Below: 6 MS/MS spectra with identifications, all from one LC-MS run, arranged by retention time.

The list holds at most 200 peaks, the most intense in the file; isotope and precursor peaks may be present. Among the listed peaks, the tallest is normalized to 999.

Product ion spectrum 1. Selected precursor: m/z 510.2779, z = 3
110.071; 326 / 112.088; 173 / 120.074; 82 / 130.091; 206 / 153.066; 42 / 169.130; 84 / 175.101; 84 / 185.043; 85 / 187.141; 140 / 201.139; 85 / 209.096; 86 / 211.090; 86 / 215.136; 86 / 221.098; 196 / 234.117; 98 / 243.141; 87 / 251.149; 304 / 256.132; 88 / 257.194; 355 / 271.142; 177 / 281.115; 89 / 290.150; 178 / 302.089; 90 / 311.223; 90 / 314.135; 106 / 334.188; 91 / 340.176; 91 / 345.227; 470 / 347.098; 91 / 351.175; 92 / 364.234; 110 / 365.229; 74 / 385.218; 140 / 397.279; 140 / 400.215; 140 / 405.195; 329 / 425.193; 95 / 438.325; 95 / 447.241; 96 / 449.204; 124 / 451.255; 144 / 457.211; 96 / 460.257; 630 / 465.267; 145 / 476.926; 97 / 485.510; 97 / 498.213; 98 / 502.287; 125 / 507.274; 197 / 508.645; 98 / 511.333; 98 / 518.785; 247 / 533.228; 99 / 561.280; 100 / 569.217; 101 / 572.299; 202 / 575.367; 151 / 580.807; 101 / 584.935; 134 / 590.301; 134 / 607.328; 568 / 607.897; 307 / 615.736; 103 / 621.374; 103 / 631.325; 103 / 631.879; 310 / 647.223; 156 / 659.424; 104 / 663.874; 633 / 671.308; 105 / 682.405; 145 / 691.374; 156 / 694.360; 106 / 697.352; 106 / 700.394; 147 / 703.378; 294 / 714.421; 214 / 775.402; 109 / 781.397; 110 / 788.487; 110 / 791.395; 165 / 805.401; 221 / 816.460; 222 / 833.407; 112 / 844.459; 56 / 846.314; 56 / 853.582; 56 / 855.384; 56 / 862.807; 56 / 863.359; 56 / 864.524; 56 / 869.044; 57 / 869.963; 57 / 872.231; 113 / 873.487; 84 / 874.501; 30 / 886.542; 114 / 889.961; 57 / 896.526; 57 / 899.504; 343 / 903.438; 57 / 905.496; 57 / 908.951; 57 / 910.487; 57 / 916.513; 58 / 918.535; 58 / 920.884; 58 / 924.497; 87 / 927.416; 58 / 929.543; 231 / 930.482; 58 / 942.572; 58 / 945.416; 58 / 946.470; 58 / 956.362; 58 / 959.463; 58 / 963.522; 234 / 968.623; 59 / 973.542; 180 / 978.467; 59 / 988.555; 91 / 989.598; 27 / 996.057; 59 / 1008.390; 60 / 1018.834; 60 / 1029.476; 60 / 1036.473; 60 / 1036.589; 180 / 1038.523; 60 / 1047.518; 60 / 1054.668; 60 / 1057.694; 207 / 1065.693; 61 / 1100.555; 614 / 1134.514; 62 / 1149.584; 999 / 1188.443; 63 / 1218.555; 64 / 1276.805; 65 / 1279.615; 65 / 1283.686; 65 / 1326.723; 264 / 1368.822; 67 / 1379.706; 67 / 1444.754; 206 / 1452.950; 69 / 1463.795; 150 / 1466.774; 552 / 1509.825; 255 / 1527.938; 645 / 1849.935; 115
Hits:
  TTLLHM(+15.99)LKDDRLG (very high)
Fragment assignments: 110.071 = imm. H, 112.088 = imm. R-NH3, 345.227 = y3, 364.234 = int LLH, 385.218 = int DRL, 400.215 = y7-NH3 2+, 460.257 = y4, 607.328 = y10 2+, 663.874 = y11 2+, 703.378 = y6, 816.460 = y7, 899.504 = y8-CH4SO, 946.470 = y8-NH3, 963.522 = y8, 1100.555 = y9, 1326.723 = y11

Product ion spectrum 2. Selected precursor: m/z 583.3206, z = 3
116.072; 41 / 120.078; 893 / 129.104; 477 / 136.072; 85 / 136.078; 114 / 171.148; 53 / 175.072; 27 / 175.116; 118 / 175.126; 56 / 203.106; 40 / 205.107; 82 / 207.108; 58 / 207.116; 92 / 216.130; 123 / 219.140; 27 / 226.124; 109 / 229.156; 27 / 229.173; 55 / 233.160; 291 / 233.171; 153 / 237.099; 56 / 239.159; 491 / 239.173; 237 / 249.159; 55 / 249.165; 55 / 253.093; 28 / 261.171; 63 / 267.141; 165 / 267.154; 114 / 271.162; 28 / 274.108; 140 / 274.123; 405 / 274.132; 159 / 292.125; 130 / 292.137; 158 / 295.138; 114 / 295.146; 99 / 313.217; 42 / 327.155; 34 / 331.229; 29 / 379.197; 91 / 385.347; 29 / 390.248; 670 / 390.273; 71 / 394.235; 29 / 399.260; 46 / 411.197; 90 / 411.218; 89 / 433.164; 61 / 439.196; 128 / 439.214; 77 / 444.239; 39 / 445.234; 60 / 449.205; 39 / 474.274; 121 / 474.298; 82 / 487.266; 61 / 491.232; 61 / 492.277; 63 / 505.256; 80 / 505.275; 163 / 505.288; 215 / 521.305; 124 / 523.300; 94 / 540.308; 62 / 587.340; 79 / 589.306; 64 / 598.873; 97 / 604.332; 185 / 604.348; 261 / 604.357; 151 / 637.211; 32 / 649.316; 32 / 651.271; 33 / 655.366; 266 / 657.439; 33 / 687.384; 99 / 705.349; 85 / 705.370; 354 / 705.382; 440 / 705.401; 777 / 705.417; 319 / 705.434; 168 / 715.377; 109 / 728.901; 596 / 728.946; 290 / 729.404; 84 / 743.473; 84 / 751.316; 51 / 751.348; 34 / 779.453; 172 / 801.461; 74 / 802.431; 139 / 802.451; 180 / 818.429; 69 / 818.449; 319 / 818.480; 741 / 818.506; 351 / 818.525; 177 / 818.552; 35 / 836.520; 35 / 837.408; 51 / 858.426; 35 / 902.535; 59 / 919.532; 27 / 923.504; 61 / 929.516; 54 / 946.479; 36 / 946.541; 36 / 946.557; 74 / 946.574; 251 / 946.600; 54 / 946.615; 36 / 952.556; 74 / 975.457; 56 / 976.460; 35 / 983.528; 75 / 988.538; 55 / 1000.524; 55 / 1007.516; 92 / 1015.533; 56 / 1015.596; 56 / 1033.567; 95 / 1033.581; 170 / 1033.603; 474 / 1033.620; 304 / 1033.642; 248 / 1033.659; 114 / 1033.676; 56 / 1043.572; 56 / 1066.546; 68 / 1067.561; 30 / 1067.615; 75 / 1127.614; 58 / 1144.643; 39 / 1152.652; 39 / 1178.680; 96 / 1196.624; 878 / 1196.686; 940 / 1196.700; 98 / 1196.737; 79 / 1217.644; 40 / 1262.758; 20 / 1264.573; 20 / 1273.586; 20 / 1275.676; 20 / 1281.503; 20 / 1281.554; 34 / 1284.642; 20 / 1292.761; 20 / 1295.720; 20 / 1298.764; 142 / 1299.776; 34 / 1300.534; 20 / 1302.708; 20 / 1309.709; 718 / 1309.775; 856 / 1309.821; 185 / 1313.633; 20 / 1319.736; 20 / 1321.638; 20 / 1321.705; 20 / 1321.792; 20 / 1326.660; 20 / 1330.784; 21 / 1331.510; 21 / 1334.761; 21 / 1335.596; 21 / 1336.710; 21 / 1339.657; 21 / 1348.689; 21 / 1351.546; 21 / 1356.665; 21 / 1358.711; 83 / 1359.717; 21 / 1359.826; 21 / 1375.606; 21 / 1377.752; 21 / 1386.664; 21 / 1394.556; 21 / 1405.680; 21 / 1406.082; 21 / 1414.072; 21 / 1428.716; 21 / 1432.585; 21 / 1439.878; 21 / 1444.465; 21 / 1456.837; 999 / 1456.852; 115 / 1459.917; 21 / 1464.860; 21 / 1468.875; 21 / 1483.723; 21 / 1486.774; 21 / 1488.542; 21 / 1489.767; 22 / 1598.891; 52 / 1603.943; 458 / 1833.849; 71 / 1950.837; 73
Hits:
  GSFFLYSKLTVDKSR (very high)
Fragment assignments: 120.078 = imm. F, 136.078 = imm. Y, 175.116 = y1, 267.154 = int FF-CO, 274.123 = b3-H2O, 292.125 = b3, 295.146 = int FF, 379.197 = int YSK, 390.248 = y3, 439.196 = b4, 487.266 = y4-H2O, 492.277 = int LYSK, 505.275 = y4, 587.340 = y5-NH3, 604.348 = y5, 655.366 = y11 2+, 687.384 = y6-H2O, 705.382 = y6, 715.377 = b6, 728.901 = y12 2+, 729.404 = y12 2+ 13C, 801.461 = y7-NH3, 802.451 = y13 2+, 818.480 = y7, 929.516 = y8-NH3, 946.574 = y8, 1015.596 = y9-H2O, 1033.603 = y9, 1043.572 = b9, 1127.614 = b10-NH3, 1144.643 = b10, 1178.680 = y10-H2O, 1196.686 = y10, 1292.761 = y11-NH3, 1309.775 = y11, 1358.711 = b12, 1359.717 = b12 13C, 1456.837 = y12, 1486.774 = b13, 1603.943 = y13

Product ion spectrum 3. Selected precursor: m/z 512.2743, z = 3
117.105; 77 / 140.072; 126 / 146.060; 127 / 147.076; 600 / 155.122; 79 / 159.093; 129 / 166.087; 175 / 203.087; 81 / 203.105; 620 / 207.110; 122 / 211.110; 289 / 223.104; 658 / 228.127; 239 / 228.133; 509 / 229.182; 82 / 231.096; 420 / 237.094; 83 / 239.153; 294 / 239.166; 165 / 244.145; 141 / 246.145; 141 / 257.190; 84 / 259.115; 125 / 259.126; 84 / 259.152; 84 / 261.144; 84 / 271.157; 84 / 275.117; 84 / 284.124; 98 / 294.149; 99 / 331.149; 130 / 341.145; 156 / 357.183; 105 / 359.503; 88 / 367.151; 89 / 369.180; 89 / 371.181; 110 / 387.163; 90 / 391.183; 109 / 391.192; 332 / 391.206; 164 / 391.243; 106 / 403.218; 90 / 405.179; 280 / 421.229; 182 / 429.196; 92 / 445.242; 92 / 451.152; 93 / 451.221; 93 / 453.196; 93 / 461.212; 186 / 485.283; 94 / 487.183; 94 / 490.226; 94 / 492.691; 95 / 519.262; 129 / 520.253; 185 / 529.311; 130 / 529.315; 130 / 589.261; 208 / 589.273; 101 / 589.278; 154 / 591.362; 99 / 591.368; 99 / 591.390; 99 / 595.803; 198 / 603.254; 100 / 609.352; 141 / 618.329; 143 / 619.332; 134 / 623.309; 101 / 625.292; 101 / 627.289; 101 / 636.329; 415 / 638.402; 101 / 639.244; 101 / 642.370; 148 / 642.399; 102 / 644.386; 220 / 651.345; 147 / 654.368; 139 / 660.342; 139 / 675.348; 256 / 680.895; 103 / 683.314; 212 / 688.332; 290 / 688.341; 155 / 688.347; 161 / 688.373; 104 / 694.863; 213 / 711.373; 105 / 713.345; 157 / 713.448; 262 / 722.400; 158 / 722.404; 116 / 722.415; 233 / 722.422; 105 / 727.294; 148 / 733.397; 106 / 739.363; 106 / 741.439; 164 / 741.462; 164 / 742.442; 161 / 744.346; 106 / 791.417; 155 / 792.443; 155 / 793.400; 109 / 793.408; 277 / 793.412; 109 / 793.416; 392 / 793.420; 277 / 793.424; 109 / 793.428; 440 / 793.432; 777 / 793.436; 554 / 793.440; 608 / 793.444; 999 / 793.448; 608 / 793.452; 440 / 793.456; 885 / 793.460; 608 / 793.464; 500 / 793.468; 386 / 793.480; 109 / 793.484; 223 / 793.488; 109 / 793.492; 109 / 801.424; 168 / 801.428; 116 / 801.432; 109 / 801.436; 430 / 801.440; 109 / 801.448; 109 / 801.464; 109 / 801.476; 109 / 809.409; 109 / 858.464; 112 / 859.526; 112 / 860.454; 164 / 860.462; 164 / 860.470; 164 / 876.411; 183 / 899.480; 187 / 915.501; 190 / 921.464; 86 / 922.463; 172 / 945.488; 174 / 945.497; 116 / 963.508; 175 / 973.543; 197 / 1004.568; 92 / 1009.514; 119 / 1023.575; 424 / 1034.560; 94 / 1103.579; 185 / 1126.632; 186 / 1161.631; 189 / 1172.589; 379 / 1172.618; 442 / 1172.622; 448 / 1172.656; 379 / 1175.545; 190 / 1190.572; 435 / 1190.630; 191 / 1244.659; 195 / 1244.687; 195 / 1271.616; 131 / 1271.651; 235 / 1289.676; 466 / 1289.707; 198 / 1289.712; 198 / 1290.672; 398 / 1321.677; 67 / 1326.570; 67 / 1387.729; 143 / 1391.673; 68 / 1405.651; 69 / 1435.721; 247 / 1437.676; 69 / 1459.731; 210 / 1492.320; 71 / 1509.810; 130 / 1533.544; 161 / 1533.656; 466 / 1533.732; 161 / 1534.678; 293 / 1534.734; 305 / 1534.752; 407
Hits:
  VQYLNEIKDSVVAG (high)
Fragment assignments: 147.076 = y2, 211.110 = b2-NH3, 228.133 = b2, 246.145 = y3, 391.192 = b3, 595.803 = b10 2+, 618.329 = b5, 636.329 = b11-H2O 2+, 654.368 = y12 2+, 675.348 = y7, 694.863 = b12 2+, 860.454 = b7, 899.480 = y9-H2O, 1103.579 = b9, 1126.632 = y11-H2O, 1172.589 = b10-H2O, 1190.630 = b10, 1271.651 = b11-H2O, 1289.676 = b11, 1290.672 = b11 13C, 1435.721 = y13, 1459.731 = b13

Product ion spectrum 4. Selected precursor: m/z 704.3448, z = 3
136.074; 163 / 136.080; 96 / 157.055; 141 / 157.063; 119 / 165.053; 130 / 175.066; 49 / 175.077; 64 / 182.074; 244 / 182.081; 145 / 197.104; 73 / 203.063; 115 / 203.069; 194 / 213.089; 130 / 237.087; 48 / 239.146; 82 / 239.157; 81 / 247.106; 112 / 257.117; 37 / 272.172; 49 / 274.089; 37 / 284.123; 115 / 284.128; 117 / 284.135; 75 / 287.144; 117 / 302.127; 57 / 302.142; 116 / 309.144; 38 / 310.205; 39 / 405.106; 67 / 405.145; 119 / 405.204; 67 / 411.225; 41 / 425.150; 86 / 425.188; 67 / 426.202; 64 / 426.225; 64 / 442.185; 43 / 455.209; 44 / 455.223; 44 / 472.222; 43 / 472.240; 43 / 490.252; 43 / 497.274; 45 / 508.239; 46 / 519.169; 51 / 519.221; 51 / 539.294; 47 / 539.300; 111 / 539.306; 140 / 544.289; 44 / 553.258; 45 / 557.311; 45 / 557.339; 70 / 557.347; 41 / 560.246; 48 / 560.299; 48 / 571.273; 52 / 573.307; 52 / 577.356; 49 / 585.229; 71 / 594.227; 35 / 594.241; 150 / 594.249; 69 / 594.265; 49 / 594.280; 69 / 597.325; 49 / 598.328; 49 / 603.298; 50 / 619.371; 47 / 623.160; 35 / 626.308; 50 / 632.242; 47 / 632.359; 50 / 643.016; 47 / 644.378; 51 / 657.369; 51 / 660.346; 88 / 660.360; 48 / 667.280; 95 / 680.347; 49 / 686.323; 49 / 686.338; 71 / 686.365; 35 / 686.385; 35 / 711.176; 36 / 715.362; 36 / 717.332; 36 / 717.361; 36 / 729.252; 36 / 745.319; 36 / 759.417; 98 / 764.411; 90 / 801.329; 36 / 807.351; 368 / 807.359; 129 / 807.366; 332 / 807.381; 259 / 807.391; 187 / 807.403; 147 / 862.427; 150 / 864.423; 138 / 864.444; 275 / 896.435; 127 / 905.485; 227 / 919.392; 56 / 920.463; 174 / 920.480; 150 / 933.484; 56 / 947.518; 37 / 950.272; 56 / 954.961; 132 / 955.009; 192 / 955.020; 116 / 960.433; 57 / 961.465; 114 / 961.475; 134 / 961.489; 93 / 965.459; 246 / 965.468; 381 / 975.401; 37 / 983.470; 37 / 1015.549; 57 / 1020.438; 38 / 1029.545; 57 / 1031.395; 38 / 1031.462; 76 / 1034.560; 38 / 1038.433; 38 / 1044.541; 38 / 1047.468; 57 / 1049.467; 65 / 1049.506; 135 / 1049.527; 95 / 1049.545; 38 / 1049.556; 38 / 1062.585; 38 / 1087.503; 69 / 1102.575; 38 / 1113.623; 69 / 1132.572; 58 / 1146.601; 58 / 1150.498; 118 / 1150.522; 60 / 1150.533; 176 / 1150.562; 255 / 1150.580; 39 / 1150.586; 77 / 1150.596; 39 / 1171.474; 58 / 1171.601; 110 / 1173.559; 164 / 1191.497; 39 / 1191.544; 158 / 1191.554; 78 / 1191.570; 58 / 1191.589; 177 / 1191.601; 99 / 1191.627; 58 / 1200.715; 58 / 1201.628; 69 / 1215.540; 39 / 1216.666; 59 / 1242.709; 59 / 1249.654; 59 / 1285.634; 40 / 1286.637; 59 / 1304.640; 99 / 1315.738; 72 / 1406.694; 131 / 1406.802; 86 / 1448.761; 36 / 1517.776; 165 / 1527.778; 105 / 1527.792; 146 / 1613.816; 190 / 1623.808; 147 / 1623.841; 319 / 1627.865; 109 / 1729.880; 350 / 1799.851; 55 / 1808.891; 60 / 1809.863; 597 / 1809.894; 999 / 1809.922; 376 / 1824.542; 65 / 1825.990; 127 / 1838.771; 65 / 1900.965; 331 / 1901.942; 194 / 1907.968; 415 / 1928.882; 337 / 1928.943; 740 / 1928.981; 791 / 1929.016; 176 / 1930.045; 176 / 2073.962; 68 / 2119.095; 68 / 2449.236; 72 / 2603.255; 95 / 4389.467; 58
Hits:
  SDVGEFRAVTELGRPDAEY (very high)
Fragment assignments: 136.074 = imm. Y, 175.077 = a2, 182.081 = y1, 203.069 = b2, 284.123 = b3-H2O, 302.142 = b3, 472.240 = b9-H2O 2+, 594.241 = y5, 759.417 = b14 2+, 807.366 = y7, 862.427 = b8, 896.435 = y16-H2O 2+, 920.463 = y8, 933.484 = a9, 954.961 = y17 2+, 961.475 = b9, 965.468 = b18 2+, 1031.462 = y9-H2O, 1044.541 = b10-H2O, 1049.506 = y9, 1132.572 = y10-H2O, 1150.533 = y10, 1173.559 = b11-H2O, 1191.554 = b11, 1249.654 = y11, 1286.637 = b12-H2O, 1304.640 = b12, 1517.776 = b14, 1623.808 = y14, 1729.880 = b16, 1809.863 = y16

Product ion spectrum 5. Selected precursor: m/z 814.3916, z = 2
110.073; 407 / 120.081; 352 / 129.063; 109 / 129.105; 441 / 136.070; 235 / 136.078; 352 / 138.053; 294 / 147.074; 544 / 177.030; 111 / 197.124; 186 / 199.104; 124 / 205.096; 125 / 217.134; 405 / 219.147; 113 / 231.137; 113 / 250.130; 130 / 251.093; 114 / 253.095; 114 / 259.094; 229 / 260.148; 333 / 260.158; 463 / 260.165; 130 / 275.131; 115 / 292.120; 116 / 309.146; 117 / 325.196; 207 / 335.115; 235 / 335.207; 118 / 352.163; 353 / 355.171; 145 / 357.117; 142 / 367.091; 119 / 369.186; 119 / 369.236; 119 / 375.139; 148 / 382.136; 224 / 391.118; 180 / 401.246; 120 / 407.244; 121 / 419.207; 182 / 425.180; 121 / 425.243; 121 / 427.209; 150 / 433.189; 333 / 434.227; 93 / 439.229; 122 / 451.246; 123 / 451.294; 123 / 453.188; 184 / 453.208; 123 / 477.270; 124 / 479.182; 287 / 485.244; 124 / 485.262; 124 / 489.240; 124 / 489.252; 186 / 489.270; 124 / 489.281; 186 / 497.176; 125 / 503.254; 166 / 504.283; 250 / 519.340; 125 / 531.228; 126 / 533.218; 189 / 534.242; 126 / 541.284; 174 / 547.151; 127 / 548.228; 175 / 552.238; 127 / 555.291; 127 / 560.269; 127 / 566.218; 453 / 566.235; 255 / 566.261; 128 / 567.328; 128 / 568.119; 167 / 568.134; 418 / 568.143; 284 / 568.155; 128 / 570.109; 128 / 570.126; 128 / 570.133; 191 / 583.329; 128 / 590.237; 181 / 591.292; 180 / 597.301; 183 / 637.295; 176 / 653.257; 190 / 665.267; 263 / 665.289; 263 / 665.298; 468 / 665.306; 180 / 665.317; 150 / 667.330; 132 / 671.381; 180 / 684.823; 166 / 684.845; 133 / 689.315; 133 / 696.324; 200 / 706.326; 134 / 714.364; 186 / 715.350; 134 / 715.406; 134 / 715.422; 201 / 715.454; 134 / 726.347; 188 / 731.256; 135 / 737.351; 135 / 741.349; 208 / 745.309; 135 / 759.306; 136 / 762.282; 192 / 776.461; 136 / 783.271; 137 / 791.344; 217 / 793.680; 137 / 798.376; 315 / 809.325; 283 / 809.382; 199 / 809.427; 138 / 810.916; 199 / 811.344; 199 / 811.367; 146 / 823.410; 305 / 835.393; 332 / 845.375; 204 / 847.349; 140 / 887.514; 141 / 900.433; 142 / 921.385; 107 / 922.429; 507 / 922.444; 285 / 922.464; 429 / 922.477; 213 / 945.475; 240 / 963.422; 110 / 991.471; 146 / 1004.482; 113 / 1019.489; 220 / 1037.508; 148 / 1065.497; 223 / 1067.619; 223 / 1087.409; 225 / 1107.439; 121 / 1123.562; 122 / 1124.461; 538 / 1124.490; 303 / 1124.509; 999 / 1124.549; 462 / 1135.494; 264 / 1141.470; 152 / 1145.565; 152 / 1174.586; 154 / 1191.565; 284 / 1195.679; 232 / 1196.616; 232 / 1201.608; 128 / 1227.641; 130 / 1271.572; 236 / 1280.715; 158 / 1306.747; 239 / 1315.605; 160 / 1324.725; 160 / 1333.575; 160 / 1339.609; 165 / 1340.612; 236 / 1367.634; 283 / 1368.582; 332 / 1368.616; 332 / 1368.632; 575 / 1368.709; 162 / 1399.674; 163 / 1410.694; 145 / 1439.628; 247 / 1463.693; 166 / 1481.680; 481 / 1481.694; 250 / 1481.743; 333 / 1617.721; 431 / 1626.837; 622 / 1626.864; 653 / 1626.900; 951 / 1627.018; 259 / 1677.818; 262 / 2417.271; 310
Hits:
  SPEHDVSGISDPFLQ (very high)
Fragment assignments: 110.073 = imm. H, 120.081 = imm. F, 129.063 = y1-H2O, 147.074 = y1, 260.158 = y2, 352.163 = int HDV, 382.136 = int EHD, 433.189 = b4-H2O, 479.182 = int PEHD, 504.283 = y4, 566.218 = b5, 637.295 = a6, 665.289 = b6, 684.823 = b13 2+, 689.315 = y6-NH3, 706.326 = y6, 741.349 = b14 2+, 791.344 = b8-H2O, 809.325 = b8, 922.429 = b9, 945.475 = y9-H2O, 991.471 = b10-H2O, 1124.490 = b11, 1340.612 = a13, 1368.616 = b13, 1463.693 = b14-H2O, 1481.694 = b14

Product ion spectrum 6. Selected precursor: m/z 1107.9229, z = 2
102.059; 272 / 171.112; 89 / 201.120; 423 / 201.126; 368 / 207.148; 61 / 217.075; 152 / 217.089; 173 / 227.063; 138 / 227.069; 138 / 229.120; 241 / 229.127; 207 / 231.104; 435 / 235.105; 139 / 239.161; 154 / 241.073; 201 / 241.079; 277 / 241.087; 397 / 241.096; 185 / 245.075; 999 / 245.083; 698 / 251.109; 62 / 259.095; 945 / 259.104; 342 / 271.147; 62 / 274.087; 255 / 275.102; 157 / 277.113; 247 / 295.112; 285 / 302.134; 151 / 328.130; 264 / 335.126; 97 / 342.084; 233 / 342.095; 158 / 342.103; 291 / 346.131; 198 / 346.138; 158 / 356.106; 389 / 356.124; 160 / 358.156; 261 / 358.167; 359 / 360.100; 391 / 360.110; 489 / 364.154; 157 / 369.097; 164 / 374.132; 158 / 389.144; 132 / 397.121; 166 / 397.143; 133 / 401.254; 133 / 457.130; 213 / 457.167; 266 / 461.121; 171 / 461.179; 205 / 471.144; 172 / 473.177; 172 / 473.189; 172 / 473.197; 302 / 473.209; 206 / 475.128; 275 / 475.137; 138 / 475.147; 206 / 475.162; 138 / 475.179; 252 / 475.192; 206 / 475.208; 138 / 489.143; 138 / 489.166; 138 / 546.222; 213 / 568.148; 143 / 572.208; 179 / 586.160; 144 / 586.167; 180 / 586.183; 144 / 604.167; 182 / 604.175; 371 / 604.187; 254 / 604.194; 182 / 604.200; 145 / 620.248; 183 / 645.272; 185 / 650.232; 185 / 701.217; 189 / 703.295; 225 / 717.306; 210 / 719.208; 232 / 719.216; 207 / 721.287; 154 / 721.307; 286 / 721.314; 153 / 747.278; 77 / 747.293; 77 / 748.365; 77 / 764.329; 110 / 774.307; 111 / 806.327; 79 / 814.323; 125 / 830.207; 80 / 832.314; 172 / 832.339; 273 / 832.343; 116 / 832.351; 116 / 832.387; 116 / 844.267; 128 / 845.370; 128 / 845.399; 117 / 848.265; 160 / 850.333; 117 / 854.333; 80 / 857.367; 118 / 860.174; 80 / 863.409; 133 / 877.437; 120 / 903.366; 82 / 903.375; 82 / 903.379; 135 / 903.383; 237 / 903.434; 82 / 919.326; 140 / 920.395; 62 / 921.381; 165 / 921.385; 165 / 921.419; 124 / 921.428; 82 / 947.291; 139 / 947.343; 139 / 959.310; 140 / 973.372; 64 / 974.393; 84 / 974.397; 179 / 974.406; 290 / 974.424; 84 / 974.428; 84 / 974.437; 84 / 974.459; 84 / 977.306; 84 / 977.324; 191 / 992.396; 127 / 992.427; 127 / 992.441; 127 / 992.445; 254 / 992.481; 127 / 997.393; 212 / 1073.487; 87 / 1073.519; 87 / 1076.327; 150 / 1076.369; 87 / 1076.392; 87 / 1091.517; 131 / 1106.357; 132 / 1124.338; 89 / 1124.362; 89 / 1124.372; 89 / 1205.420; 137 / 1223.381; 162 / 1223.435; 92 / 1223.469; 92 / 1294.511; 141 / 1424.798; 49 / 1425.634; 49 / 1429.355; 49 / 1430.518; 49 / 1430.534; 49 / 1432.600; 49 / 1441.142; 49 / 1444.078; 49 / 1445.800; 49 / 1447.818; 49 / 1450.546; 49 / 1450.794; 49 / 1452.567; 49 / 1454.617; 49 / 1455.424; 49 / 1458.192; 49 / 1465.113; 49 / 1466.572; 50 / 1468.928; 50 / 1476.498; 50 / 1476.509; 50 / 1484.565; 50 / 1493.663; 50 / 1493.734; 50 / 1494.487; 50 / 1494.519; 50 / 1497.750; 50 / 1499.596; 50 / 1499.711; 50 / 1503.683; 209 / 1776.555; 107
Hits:
  DLEDFTEAAVDEDDEDEEE (very high)
Fragment assignments: 201.126 = a2, 229.120 = b2, 259.095 = y2-H2O, 277.113 = y2, 358.156 = b3, 473.189 = b4, 620.248 = b5, 650.232 = y5, 703.295 = b6-H2O, 721.307 = b6, 832.339 = b7-H2O, 850.333 = b7, 903.383 = b8-H2O, 921.385 = b8, 974.406 = b9-H2O, 992.445 = b9, 1073.487 = b10-H2O, 1091.517 = b10, 1124.338 = y9, 1205.420 = y10-H2O, 1223.381 = y10, 1432.600 = b13-H2O, 1450.546 = b13, 1476.509 = y13-H2O, 1494.519 = y13

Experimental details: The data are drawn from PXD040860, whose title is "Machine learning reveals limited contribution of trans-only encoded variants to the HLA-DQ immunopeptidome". Species: Homo sapiens. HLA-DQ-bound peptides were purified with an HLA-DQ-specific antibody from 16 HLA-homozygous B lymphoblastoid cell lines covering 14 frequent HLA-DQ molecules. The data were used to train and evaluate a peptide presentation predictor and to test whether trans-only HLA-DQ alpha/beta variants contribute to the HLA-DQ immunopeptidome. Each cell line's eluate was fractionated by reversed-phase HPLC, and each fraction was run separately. Sample details: run type: fraction series; strain: IHW09063; material: HLA-homozygous B lymphoblastoid cells; medium: RPMI with 15% fetal bovine serum and sodium pyruvate; extract: HLA-DQ-bound peptides (SPVL3 antibody affinity eluate); fraction: RP-HPLC fraction 22. The peptides under study were measured in the absence of a protease digestion step. Measurements were performed with TripleTOF 5600 as the instrument.